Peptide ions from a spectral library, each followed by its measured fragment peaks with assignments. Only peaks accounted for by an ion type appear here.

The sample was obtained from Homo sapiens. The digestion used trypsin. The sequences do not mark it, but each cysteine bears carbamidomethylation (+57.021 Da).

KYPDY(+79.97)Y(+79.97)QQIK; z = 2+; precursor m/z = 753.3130
292.168:2% b2
689.268:4% y9++
744.804:2% precursor-NH3++
759.343:2% y5
955.262:3% internal-PDY(+79.97)Y(+79.97)QQ
1002.379:1% y6
1117.398:1% y7
1118.356:1% b7
1214.456:52% y8
1246.410:1% b8
1377.516:2% y9
1505.606:100% precursor
Assignment confidence: very strong, 99%